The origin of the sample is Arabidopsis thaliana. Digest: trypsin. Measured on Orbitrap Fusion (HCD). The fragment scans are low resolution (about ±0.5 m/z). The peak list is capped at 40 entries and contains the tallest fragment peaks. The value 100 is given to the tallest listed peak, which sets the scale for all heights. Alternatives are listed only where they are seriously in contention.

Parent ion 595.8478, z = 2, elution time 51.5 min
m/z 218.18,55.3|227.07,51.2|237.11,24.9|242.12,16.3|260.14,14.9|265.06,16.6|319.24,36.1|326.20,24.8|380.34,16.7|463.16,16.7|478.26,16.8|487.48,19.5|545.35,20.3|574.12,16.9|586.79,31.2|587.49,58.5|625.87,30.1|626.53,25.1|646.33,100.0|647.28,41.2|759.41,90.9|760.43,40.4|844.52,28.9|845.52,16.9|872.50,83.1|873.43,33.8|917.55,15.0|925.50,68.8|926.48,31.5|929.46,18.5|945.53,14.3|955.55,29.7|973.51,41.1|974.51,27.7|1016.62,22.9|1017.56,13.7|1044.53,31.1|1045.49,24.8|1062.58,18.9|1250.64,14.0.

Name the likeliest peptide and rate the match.
1) RLFNDLLTAK, 0.99

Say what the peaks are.
218.18 = y2, 242.12 = a2, 319.24 = y3, 380.34 = b6++, 487.48 = b8++, 545.35 = y5, 586.79 = precursor-H2O++, 646.33 = b5, 647.28 = b5 isotope, 759.41 = b6, 760.43 = b6 isotope, 844.52 = a7, 872.50 = b7, 873.43 = b7 isotope, 945.53 = a8, 955.55 = b8-H2O, 973.51 = b8, 974.51 = b8 isotope, 1016.62 = y9-H2O or a9, 1044.53 = b9, 1045.49 = b9 isotope

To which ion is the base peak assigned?
The peak at m/z 646.33 is the ion b5, which here means the first 5 residues (RLFND), charge 1+.

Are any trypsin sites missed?
1 left uncut: after R1.

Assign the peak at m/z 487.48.
m/z 487.48 represents b8++, namely the first 8 residues (RLFNDLLT), charge 2+.

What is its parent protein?
Kinesin-like protein KIN-14A (KIN14A, Q9LX99), residues 131 to 140; the same sequence is also encoded elsewhere (other genes: 4).